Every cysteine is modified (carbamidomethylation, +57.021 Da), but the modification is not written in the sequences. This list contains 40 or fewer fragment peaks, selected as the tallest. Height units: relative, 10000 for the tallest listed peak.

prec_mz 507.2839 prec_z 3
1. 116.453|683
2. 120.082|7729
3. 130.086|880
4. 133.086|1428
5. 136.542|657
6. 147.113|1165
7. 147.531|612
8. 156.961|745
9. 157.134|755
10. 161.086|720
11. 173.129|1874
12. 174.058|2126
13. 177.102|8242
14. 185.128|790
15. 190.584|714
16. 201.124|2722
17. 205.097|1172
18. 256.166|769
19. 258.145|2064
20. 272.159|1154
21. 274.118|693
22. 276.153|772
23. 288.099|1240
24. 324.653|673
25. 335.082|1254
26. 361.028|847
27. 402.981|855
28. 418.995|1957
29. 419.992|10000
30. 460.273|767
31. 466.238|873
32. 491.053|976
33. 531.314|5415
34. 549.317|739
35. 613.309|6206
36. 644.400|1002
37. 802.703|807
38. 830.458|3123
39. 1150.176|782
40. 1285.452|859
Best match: GFSLALTDALAAIEK (prob. 99%)
Mods: none; Formula: C69H114N16O22; Calculated monoisotopic mass: 1518.8294 Da; Precursor mass error: +0.3 ppm; Explained intensity: 54%; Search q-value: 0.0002; From protein: T-complex protein 1 subunit gamma (Tb08.28L1.90, Q57YZ8); Protein's organism: Trypanosoma brucei; Precursor neutral mass: 1518.830 Da; Order taken from the database: G1-F2, S3-T7, D8-A9, A12-I13
Peak labels:
1. 116.453|683 = ?
2. 120.082|7729 = Imm-F
3. 130.086|880 = y1-17
4. 133.086|1428 = ?
5. 136.542|657 = ?
6. 147.113|1165 = y1
7. 147.531|612 = ?
8. 156.961|745 = ?
9. 157.134|755 = internal-LA-28
10. 161.086|720 = ?
11. 173.129|1874 = internal-SL-28
12. 174.058|2126 = ?
13. 177.102|8242 = a2
14. 185.128|790 = internal-LA
15. 190.584|714 = ?
16. 201.124|2722 = internal-SL
17. 205.097|1172 = b2
18. 256.166|769 = internal-ALA
19. 258.145|2064 = y2-18
20. 272.159|1154 = internal-SLA
21. 274.118|693 = b3-18
22. 276.153|772 = y2
23. 288.099|1240 = ?
24. 324.653|673 = ?
25. 335.082|1254 = ?
26. 361.028|847 = ?
27. 402.981|855 = ?
28. 418.995|1957 = ?
29. 419.992|10000 = ?
30. 460.273|767 = y4
31. 466.238|873 = ?
32. 491.053|976 = ?
33. 531.314|5415 = y5
34. 549.317|739 = y11-18^2+
35. 613.309|6206 = ?
36. 644.400|1002 = y6
37. 802.703|807 = ?
38. 830.458|3123 = y8
39. 1150.176|782 = ?
40. 1285.452|859 = ?

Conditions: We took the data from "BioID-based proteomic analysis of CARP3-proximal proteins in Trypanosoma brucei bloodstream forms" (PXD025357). The sample is from Trypanosoma brucei. Recorded for this sample: material: cells; time: bloodstream form. The protease used was trypsin. What were the spectra measured on? Q Exactive. These are deconvoluted peaks, so an ion of higher charge, the precursor included, can appear at its 1+ m/z.